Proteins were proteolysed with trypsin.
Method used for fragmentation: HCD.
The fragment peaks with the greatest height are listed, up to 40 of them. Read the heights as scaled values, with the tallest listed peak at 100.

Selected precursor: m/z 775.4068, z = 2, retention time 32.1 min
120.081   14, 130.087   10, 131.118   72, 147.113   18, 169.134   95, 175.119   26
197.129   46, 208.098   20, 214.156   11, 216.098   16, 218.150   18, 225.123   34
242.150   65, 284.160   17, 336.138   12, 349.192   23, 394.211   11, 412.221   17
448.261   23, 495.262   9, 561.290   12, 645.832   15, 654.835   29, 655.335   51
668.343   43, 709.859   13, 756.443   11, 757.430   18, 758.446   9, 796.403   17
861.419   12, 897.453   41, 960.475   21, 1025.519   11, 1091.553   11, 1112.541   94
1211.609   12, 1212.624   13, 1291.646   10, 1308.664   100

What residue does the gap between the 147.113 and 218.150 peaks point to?
gap=71.037; residue=alanine (A); residue mass=71.037

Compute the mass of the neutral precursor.
Result 1548.799 Da; calc: (m/z − 1.00728) × 2.

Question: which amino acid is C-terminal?
Lysine, i.e. K.

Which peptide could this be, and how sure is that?
LQPVSQTQGYVMAK
Match probability: 0.99

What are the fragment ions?
130.087 -> y1-NH3, 147.113 -> y1, 169.134 -> int PV-CO, 197.129 -> int PV, 214.156 -> a2, 216.098 -> int SQ, 218.150 -> y2, 225.123 -> b2-NH3, 242.150 -> b2, 284.160 -> int PVS, 349.192 -> y3, 412.221 -> int QPVS, 448.261 -> y4, 645.832 -> y12-H2O(2+), 654.835 -> y12(2+), 668.343 -> y6, 709.859 -> y13-H2O(2+), 796.403 -> y7, 897.453 -> y8, 1025.519 -> y9, 1112.541 -> y10, 1211.609 -> y11, 1291.646 -> y12-NH3, 1308.664 -> y12

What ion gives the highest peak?
The annotation at m/z 1308.664 is y12, which stands for the last 12 residues (PVSQTQGYVMAK), charge 1+.

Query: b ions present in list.
b2.